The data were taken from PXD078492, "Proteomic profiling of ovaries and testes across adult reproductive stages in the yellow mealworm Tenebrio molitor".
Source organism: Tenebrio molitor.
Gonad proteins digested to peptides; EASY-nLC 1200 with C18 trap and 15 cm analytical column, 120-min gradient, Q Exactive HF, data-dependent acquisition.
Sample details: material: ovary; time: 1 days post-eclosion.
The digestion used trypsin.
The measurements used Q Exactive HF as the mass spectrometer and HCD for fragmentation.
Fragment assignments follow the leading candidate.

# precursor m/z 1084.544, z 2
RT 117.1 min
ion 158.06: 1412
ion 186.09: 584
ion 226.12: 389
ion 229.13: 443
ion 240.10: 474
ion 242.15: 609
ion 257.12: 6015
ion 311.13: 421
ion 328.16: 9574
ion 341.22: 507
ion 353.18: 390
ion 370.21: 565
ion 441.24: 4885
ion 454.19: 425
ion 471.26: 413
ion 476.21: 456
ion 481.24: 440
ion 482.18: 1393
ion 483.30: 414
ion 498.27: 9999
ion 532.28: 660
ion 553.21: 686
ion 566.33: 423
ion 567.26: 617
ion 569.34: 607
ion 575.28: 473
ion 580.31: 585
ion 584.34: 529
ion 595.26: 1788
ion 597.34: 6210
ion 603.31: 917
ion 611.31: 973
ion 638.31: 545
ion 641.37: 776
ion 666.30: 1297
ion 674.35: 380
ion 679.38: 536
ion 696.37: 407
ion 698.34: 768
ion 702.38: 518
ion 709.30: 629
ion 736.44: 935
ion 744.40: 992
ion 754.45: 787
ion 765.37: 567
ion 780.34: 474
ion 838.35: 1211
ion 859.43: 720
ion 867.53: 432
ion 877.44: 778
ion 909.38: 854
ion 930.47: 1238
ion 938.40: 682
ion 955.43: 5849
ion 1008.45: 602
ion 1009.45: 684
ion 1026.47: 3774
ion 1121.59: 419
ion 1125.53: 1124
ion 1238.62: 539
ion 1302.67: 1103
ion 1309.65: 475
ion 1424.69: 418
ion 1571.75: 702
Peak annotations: 611.31: y5, 698.34: y6 +S, 955.43: y8 +PC[Carbamidomethyl], 1026.47: y9 +A, 1125.53: y10 +V, 1238.62: y11 +L, 1309.65: y12 +A, 1424.69: y13 +D, 1571.75: y14 +F, 158.06: b1 +[Carbamyl]-N, 257.12: b2 +V, 328.16: b3 +A, 441.24: b4 +L, 498.27: b5 +G, 597.34: b6 +V, 744.40: b7 +F, 859.43: b8 +D, 930.47: b9 +A, 938.40: y8-NH3, 1008.45: y9-H2O, 1009.45: y9-NH3, 240.10: b2-NH3, 311.13: b3-NH3, 481.24: b5-NH3, 580.31: b6-NH3, 229.13: a2, 569.34: a6, 242.15: internal ALG, 341.22: internal VALG, 482.18: internal PC[Carbamidomethyl]SH, 595.26: internal PC[Carbamidomethyl]SHI
Assignment: [Carbamyl]-NVALGVFDALVAPC[Carbamidomethyl]SHINEV
Est. probability: 0.90
Molecular formula: C95H150N26O30S; Explained intensity: 76%; Order not fixed by the main ion series: P13-C14, H16-V20